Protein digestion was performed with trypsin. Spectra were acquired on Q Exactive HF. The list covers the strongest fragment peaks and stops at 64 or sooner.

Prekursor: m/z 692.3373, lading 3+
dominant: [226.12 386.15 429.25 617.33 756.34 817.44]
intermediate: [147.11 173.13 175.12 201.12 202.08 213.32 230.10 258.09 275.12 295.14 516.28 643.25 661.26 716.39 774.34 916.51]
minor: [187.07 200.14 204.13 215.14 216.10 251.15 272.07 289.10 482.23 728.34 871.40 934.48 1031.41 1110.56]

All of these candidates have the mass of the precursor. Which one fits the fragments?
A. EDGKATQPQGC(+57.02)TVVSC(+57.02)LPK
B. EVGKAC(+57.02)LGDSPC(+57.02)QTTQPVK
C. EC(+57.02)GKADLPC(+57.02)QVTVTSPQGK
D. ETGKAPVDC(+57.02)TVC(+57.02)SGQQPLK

C

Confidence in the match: confident
Ion assignments: y1 (147.11) | y2 (204.13) | y4 (429.25) | y5 (516.28) | y6 (617.33) | y7 (716.39) | y8 (817.44) | y9 (916.51) | b6 (661.26) | b7 (774.34) | b8 (871.40) | b9 (1031.41) | b2-18 (272.07) | b6-18 (643.25) | b7-18 (756.34) | internal-VT-28 (173.13) | internal-AD (187.07) | internal-KA (200.14) | internal-VT (201.12) | internal-PQ (226.12) | internal-PC(+57.02)-28 (230.10) | internal-PC(+57.02) (258.09) | internal-C(+57.02)Q (289.10) | internal-PC(+57.02)Q (386.15)